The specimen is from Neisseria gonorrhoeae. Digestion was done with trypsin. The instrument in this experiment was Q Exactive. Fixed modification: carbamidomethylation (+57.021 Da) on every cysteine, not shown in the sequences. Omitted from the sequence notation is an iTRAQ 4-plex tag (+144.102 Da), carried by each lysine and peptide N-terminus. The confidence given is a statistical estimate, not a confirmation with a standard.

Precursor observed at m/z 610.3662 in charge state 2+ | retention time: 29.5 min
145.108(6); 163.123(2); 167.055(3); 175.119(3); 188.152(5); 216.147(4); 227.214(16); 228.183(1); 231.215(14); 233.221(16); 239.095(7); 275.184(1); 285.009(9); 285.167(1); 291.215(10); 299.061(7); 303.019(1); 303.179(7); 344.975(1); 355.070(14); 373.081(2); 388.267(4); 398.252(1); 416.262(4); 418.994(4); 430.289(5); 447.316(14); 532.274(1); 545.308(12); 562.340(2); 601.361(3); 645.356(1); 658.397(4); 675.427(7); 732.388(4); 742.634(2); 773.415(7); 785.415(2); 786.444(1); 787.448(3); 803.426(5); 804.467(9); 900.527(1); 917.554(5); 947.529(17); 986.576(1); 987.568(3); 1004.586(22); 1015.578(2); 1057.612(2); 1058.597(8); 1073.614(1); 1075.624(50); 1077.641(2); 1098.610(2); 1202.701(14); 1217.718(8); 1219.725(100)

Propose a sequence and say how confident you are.
ASIEIDRK - 0.99

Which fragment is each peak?
145.11 = intact tag, 188.15 = a1, 216.15 = b1, 275.18 = a2, 285.17 = b2-18, 291.22 = y1, 303.18 = b2, 388.27 = a3, 398.25 = b3-18, 416.26 = b3, 430.29 = y2-17, 447.32 = y2, 545.31 = b4, 562.34 = y3, 601.36 = p-18^2, 675.43 = y4, 773.42 = b6, 787.45 = y5-17, 804.47 = y5, 900.53 = y6-17, 917.55 = y6, 986.58 = y7-18, 987.57 = y7-17, 1004.59 = y7, 1219.73 = p

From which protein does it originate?
Large ribosomal subunit protein bL20 (rplT, Q5F9U1), residues 86 to 93.

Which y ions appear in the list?
y1, y2, y3, y4, y5, y6 and y7.